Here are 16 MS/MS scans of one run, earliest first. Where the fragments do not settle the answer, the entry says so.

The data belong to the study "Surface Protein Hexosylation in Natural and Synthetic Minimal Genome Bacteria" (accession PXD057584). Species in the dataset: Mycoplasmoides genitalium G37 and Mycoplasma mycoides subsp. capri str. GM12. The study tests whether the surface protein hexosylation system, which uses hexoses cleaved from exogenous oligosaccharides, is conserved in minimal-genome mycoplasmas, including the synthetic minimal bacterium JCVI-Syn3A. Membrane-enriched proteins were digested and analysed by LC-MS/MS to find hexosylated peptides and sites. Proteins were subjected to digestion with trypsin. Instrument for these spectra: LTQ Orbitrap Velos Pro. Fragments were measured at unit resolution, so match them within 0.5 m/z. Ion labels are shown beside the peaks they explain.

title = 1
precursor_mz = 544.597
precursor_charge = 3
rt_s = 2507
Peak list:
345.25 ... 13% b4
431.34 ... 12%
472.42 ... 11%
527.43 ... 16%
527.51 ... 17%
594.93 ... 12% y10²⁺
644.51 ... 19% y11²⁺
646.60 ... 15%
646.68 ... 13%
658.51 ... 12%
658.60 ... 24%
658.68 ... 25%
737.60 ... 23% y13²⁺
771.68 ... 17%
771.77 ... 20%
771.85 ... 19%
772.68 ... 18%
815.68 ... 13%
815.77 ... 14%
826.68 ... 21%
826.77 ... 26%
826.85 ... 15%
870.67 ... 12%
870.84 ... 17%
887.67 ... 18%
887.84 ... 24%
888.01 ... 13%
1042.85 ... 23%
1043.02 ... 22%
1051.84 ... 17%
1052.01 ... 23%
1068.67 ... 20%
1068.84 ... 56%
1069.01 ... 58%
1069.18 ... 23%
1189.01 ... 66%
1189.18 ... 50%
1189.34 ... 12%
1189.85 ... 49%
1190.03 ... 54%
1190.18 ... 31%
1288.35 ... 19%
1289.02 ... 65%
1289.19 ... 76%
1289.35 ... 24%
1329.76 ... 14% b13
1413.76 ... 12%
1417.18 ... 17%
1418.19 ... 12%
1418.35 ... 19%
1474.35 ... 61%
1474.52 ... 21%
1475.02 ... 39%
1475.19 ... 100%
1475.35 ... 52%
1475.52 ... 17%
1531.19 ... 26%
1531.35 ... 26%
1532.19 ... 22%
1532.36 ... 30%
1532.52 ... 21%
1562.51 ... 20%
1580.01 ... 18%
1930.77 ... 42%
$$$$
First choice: TGGEVFVTDHTNAQR
Reliability: about even

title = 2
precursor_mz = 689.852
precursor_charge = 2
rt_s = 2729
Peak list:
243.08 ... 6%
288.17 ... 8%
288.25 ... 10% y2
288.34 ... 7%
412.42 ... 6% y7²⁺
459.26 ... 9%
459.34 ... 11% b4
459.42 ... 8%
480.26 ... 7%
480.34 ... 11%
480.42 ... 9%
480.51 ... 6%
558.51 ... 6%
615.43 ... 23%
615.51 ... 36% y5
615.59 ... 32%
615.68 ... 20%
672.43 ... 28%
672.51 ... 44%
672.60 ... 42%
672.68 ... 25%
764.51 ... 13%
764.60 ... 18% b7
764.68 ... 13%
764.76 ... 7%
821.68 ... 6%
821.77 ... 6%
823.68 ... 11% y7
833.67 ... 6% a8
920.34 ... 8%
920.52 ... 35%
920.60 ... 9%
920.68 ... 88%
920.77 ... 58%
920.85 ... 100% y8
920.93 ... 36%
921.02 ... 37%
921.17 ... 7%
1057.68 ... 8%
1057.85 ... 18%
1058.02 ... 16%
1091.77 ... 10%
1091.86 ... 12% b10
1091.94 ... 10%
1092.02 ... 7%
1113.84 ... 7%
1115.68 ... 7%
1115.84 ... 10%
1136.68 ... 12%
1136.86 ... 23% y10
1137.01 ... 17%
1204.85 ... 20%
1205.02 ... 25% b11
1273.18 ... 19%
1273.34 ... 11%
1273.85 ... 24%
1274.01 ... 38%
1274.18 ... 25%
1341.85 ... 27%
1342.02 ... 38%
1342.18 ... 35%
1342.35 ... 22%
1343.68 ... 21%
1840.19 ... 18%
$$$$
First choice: LETDPHAPTELR
Reliability: more likely than not

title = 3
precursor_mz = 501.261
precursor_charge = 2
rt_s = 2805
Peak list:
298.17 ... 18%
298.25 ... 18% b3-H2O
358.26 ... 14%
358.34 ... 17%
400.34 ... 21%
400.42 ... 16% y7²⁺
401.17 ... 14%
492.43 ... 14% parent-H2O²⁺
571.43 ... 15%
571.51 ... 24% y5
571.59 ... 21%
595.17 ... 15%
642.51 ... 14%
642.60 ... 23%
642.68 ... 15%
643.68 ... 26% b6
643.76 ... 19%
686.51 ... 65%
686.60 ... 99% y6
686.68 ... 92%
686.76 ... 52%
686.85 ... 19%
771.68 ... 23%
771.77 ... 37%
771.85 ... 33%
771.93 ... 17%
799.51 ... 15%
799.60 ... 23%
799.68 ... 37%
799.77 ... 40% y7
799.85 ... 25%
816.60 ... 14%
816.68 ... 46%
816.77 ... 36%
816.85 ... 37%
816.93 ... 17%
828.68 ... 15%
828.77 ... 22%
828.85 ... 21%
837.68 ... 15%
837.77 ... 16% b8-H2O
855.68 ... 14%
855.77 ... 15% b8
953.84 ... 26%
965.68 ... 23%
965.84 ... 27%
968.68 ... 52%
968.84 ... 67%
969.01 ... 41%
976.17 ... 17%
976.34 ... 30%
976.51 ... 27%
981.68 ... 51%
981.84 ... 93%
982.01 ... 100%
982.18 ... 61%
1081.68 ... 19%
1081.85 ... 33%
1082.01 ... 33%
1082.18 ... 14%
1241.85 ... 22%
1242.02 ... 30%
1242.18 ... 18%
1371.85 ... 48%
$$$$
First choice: DSIDDPVIK
Reliability: more likely than not

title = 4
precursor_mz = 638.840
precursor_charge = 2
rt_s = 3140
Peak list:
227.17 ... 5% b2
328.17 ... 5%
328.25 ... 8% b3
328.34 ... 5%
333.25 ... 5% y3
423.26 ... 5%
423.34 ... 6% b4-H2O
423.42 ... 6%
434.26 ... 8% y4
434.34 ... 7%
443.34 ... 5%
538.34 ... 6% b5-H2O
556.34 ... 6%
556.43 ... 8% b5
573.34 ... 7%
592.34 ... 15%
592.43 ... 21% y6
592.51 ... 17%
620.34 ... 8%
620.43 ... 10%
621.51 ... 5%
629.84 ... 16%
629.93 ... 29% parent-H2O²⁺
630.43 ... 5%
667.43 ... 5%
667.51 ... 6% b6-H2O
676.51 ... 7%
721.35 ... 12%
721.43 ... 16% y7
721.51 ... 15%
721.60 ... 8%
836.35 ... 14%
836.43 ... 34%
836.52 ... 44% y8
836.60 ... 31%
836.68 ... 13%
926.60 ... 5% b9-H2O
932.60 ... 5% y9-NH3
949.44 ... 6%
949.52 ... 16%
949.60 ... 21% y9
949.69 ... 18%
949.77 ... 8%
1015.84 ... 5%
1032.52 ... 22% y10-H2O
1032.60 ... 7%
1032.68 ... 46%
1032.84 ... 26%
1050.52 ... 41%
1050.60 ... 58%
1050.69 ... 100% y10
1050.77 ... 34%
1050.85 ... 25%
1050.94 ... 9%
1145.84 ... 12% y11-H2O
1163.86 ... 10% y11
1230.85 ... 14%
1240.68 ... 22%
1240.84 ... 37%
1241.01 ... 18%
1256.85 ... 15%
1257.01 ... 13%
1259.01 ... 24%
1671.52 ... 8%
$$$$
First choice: ILTLDEGTTSAR
Reliability: almost certain

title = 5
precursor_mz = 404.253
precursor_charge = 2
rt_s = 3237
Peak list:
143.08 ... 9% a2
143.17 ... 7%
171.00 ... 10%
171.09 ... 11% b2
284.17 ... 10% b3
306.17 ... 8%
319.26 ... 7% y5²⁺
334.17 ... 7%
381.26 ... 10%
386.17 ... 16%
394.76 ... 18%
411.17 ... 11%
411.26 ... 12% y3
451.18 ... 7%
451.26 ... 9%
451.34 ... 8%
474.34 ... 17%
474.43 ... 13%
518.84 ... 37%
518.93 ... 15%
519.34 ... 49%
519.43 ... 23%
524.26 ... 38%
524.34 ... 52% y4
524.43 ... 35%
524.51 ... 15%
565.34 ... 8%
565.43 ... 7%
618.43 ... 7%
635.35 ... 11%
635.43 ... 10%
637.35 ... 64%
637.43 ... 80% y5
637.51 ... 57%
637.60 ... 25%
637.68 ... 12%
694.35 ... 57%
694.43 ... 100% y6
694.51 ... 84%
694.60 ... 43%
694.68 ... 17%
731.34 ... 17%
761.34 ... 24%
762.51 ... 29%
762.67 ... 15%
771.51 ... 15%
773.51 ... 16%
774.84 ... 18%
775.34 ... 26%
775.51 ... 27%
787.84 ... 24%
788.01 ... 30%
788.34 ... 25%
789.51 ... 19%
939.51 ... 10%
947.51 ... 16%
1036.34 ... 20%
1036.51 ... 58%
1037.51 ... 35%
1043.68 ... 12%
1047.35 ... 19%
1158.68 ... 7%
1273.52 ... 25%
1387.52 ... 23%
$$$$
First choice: IGIITYK
Reliability: about even

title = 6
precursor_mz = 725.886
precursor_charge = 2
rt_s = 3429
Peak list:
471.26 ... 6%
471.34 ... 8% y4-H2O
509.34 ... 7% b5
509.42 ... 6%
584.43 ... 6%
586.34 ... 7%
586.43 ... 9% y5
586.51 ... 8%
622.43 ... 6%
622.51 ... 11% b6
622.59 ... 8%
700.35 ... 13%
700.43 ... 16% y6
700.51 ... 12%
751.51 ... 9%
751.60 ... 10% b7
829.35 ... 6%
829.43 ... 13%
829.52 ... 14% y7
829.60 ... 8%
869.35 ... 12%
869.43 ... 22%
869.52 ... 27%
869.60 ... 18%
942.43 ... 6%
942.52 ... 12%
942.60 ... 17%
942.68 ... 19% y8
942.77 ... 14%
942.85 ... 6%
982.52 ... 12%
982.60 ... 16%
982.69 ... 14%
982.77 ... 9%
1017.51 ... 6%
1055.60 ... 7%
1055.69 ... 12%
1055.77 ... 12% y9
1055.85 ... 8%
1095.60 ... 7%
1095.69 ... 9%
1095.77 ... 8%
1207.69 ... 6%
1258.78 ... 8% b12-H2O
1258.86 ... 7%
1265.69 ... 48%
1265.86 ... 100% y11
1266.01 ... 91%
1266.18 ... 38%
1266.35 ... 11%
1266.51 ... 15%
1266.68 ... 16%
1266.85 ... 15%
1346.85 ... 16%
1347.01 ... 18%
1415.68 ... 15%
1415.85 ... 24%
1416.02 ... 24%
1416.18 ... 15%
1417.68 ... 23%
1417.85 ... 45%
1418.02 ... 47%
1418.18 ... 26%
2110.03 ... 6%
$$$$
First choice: GQPIILENPEGQR
Reliability: highly likely

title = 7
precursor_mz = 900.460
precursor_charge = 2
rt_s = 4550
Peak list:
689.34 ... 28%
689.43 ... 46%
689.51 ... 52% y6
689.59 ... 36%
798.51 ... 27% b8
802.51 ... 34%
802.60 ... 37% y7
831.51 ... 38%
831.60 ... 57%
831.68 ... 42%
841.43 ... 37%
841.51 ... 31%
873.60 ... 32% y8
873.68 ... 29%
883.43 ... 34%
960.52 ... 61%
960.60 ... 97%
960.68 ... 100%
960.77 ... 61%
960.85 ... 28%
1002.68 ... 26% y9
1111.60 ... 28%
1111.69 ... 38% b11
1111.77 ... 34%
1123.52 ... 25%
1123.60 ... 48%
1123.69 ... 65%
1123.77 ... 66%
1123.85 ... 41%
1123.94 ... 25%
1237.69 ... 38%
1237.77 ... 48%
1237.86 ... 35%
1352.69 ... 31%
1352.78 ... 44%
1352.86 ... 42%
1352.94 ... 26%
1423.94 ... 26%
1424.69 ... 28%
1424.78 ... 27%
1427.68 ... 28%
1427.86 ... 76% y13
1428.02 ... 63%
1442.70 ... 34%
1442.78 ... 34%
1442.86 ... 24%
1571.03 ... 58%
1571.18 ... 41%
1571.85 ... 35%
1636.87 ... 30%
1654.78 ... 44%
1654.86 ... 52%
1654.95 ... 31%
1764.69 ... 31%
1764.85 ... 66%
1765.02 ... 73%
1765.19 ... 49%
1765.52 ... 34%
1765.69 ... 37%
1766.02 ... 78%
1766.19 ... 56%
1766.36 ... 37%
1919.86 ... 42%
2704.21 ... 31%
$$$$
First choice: SGIDPSQIEAIGITNQ[Deamidated]R
Reliability: less likely
Lower-ranked matches: SGIDPSQIEAIGITN[Deamidated]QR (less likely)
The site of the modification is ambiguous.

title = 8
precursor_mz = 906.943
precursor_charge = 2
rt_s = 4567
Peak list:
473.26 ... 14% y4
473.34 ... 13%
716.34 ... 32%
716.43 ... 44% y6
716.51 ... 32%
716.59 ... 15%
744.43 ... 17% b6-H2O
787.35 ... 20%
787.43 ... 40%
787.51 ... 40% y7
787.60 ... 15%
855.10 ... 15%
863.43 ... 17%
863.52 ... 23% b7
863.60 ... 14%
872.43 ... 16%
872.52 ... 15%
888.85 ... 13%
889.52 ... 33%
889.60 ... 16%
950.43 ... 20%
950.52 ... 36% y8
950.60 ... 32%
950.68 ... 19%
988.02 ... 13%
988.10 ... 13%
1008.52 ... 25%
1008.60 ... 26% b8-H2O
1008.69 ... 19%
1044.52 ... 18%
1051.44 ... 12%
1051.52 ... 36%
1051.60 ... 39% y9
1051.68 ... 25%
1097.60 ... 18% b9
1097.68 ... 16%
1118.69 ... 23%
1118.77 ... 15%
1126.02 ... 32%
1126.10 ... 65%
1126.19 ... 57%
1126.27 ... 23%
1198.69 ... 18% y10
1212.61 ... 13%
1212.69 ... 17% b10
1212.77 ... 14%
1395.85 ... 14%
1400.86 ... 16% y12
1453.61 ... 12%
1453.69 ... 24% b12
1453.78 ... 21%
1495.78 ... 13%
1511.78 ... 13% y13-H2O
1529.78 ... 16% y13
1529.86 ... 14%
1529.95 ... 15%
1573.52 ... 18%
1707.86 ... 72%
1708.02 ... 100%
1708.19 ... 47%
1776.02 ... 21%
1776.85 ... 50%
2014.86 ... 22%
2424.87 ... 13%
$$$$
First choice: [Carbamidomethyl]-ILEDSFTYADQLGQR
Reliability: about even

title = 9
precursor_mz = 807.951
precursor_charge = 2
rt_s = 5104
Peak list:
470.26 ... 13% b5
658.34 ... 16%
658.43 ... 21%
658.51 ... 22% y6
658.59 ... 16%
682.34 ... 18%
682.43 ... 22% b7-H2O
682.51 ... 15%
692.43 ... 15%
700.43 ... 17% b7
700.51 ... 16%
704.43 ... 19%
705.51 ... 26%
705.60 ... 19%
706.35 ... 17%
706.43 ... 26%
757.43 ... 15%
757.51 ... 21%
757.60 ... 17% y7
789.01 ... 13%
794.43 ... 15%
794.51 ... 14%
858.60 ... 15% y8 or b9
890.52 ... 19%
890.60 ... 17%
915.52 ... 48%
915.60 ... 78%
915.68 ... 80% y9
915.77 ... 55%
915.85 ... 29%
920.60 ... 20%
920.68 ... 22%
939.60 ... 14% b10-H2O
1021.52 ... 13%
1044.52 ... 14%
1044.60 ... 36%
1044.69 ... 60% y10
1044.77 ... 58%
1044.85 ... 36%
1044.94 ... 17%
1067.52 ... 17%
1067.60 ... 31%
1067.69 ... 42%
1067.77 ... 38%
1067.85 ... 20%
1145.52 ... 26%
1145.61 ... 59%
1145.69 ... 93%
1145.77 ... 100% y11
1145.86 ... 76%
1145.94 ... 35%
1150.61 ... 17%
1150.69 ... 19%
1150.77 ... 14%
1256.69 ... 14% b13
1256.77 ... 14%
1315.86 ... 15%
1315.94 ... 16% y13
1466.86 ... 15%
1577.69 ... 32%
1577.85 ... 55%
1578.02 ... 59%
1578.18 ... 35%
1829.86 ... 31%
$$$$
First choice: IGEGLTEGTVAEVLVK
Reliability: highly likely

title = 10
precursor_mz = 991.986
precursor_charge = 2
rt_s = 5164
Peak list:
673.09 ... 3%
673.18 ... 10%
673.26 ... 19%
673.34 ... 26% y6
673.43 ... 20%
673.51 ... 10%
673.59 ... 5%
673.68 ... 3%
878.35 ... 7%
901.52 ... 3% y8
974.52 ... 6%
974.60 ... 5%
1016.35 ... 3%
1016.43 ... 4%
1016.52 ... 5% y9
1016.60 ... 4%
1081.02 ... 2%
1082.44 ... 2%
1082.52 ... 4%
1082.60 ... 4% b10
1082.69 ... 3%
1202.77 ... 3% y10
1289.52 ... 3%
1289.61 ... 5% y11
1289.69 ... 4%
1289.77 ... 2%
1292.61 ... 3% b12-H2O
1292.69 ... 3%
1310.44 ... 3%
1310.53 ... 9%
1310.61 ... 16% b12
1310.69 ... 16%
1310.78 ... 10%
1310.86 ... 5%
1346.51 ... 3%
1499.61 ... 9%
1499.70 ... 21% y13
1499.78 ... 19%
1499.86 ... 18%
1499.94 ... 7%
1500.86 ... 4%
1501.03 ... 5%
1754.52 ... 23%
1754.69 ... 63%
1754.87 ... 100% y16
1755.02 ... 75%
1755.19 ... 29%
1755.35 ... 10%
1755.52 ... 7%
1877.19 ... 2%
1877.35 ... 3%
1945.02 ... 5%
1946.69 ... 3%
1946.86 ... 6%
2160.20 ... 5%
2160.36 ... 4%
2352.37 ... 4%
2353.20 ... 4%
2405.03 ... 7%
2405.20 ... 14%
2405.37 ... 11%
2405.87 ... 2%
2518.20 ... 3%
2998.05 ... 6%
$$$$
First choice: VEPSAPLSWDEVPMNGVR
Reliability: highly likely

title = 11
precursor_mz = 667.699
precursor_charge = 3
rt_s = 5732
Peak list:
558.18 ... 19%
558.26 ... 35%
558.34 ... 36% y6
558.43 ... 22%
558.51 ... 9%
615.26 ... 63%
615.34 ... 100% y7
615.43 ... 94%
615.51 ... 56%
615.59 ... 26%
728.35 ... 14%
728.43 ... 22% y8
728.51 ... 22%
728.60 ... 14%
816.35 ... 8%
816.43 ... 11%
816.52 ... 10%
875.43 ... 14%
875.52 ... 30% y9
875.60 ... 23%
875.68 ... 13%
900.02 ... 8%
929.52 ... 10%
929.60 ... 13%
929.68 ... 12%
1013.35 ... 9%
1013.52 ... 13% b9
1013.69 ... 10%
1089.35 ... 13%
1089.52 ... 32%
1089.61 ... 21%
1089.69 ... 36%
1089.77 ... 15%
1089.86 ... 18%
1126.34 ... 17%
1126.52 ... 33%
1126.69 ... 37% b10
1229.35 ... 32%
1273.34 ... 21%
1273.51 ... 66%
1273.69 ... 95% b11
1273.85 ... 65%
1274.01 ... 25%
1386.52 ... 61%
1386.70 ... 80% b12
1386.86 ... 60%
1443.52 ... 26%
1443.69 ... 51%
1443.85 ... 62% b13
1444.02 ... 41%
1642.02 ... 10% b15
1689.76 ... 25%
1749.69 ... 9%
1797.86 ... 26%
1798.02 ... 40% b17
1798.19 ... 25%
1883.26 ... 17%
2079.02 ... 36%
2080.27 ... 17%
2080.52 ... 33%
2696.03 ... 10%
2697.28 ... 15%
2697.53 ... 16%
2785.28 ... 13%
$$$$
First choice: [Carbamidomethyl]-NPDKPIGSFLFLGPTGVGK
Reliability: less likely

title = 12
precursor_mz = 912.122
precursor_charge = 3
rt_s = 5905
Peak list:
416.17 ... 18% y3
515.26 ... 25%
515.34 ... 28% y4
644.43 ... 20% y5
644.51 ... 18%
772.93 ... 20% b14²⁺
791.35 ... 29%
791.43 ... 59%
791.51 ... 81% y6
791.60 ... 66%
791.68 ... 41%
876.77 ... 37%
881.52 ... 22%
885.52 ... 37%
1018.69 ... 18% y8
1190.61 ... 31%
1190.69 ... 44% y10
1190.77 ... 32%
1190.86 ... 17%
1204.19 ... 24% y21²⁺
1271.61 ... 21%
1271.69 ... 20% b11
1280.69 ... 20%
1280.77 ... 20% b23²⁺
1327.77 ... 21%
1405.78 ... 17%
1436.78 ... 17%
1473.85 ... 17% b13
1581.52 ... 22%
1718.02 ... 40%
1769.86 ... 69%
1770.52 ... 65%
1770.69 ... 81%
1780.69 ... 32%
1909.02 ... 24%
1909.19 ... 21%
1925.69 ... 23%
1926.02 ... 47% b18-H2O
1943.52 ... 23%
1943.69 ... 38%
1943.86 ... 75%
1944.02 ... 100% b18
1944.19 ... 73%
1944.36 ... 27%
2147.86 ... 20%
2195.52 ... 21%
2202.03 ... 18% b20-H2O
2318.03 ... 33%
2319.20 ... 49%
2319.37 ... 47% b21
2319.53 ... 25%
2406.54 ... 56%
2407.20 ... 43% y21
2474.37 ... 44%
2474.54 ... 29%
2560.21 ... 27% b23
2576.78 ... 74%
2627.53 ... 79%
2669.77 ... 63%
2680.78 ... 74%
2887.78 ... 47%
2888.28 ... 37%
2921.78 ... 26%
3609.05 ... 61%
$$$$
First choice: NNVYQSLHTTLSDAN[Deamidated]GNIFEVQIR
Reliability: highly likely

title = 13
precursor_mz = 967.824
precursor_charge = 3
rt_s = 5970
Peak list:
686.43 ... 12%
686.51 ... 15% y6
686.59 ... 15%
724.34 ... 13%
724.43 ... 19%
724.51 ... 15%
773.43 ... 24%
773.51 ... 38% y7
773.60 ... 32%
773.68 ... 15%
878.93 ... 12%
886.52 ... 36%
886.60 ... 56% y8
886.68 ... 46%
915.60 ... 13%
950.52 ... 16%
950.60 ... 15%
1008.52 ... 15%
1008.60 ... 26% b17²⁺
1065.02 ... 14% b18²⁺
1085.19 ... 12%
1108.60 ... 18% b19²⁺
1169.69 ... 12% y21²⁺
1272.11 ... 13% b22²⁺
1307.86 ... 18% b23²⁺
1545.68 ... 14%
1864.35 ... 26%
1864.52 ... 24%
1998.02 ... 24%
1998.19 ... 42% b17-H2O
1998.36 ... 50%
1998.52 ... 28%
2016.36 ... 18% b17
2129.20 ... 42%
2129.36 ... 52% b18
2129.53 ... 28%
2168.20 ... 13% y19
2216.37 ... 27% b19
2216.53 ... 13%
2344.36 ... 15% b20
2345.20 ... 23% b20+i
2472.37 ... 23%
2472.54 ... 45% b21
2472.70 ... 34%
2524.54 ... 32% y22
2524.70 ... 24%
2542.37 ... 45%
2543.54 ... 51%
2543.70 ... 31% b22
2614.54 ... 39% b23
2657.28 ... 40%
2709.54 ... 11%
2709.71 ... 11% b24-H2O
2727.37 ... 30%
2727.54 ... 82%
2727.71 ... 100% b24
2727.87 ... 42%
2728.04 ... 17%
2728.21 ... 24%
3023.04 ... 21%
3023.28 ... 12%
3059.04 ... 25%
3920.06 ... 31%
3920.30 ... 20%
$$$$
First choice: DYVWGIEPHQQAIYDTVISQQAALR
Reliability: highly likely

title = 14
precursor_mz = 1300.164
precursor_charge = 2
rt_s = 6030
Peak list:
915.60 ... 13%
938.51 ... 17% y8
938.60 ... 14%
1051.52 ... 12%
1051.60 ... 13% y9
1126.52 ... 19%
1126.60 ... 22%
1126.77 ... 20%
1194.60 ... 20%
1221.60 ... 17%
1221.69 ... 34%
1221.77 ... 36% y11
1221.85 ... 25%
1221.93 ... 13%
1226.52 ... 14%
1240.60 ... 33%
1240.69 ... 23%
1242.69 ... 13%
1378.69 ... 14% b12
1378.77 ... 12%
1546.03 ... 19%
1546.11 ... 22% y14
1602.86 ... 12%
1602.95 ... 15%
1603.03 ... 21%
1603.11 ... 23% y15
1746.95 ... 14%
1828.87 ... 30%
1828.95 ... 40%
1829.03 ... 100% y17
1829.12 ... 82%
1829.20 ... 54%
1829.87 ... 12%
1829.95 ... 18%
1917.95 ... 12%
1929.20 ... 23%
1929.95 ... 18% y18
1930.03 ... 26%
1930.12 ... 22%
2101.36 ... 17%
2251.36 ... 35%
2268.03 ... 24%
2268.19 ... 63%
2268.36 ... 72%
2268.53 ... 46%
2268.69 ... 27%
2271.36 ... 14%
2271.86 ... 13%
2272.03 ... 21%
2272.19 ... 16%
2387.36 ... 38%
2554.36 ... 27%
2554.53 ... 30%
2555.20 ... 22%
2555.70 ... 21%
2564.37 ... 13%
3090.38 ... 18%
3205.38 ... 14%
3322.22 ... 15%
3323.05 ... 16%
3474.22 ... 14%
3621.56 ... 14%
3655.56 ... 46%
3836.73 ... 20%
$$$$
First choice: [Carbamidomethyl]-IC[Carbamidomethyl]PIETPEGPNIGLINNLSTYAR
Reliability: less likely

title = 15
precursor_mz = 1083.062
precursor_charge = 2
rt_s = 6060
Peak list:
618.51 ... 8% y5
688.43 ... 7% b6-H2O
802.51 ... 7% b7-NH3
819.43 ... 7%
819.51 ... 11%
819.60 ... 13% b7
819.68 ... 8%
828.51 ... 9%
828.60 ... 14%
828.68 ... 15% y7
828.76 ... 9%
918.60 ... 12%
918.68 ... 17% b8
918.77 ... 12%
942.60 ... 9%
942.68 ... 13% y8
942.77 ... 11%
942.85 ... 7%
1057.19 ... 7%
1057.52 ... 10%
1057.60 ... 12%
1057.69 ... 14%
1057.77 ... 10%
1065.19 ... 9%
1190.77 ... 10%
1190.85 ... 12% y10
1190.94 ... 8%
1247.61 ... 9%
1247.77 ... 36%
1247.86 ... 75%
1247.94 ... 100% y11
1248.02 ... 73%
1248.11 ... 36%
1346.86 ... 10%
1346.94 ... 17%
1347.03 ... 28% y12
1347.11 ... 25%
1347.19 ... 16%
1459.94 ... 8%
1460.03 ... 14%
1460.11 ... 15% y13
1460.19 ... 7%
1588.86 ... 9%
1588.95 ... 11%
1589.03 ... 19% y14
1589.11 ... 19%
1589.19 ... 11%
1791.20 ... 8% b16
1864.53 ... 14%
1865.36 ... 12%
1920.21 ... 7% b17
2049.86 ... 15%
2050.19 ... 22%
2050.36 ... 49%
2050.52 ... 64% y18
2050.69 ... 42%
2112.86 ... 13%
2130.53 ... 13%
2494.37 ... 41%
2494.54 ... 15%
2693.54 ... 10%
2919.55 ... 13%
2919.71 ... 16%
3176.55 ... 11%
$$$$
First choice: N[Deamidated]GQYIELVGTFNPLKDEVK
Reliability: more likely than not
Lower-ranked matches: NGQ[Deamidated]YIELVGTFNPLKDEVK (less likely)
The site of the modification is ambiguous.

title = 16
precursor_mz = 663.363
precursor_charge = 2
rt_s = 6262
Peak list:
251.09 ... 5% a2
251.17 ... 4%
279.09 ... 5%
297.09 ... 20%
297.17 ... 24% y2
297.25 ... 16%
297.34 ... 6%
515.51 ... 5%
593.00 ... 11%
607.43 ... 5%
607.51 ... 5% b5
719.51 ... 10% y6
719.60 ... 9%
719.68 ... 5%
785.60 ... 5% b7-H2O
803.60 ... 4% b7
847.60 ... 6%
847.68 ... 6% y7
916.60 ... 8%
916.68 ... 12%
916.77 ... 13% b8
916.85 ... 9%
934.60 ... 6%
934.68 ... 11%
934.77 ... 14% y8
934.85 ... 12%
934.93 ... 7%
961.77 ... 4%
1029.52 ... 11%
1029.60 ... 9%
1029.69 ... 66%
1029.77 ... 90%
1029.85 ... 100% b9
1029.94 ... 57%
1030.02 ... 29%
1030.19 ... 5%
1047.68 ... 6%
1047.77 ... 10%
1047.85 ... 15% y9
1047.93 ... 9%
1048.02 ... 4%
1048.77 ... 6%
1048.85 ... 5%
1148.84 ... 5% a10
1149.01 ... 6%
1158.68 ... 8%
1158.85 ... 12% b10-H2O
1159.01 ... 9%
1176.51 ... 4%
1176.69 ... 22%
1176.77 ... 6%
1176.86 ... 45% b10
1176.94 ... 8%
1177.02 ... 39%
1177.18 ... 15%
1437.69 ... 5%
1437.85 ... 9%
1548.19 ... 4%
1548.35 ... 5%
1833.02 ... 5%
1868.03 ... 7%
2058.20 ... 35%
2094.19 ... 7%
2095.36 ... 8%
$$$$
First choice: DYLSKPVLLFM
Reliability: highly likely